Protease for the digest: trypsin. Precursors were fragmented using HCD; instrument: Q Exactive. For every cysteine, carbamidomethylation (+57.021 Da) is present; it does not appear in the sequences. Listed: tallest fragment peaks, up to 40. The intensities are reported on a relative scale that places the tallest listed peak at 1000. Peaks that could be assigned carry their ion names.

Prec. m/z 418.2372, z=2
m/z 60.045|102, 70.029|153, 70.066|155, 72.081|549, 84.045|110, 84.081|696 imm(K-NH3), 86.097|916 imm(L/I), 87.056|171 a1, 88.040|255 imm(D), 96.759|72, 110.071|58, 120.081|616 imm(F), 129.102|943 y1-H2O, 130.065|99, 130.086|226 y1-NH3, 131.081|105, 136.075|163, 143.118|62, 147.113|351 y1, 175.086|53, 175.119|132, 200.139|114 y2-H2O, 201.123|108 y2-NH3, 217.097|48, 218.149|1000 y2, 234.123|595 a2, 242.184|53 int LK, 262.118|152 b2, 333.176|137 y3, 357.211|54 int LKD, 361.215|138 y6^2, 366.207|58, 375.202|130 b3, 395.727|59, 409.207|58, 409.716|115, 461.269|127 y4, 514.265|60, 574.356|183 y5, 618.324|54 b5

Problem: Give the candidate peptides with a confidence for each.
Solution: NFLKDAK
Est. probability: 99%

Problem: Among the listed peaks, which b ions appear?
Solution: b2, b3 and b5.